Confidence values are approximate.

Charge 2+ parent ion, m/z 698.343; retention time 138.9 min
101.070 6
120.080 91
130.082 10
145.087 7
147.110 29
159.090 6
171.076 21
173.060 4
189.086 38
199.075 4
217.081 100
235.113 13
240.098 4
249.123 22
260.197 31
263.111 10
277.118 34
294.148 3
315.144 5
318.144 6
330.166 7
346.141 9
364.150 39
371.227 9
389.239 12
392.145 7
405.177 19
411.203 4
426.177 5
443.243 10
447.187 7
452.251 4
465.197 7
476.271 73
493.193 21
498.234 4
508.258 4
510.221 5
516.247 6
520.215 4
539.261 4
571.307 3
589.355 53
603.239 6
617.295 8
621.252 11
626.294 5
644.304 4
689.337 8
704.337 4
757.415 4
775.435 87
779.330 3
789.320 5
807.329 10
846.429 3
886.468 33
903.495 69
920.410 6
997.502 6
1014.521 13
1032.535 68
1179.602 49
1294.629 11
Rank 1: TDFEQWLSEIK
Confidence: very strong
Modified residues: none; Formula: C64H94N14O21; Calculated monoisotopic mass: 1394.6718 Da; Share of listed intensity explained: 87%; Neutral mass: 1394.671 Da; Order taken from the database: none
Assignments:
101.070 6 imm. Q
120.080 91 imm. F
130.082 10 ?
145.087 7 ?
147.110 29 y1
159.090 6 imm. W
171.076 21 ?
173.060 4 ?
189.086 38 a2
199.075 4 ?
217.081 100 b2
235.113 13 ?
240.098 4 ?
249.123 22 int. FE-CO
260.197 31 y2
263.111 10 ?
277.118 34 int. FE
294.148 3 ?
315.144 5 int. QW
318.144 6 ?
330.166 7 int. LSE
346.141 9 b3-H2O
364.150 39 b3
371.227 9 y3-H2O
389.239 12 y3
392.145 7 int. DFE
405.177 19 int. FEQ
411.203 4 ?
426.177 5 ?
443.243 10 y7-H2O²⁺
447.187 7 ?
452.251 4 y7²⁺
465.197 7 a4
476.271 73 y4
493.193 21 b4
498.234 4 ?
508.258 4 y8-NH3²⁺
510.221 5 ?
516.247 6 int. WLSE
520.215 4 ?
539.261 4 ?
571.307 3 ?
589.355 53 y5
603.239 6 b5-H2O
617.295 8 ?
621.252 11 b5
626.294 5 ?
644.304 4 ?
689.337 8 p-H2O²⁺
704.337 4 ?
757.415 4 ?
775.435 87 y6
779.330 3 a6
789.320 5 b6-H2O
807.329 10 b6
846.429 3 ?
886.468 33 y7-NH3
903.495 69 y7
920.410 6 b7
997.502 6 ?
1014.521 13 y8-H2O
1032.535 68 y8
1179.602 49 y9
1294.629 11 y10

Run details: Source organism: Heligmosomoides polygyrus bakeri. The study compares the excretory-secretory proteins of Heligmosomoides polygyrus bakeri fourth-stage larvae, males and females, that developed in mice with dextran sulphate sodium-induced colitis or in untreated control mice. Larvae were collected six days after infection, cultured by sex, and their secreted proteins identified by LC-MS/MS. The sample: material: excretory-secretory products; time: L4 stage (6 days post infection). Digestion was done with trypsin. Spectra from LTQ Orbitrap Elite.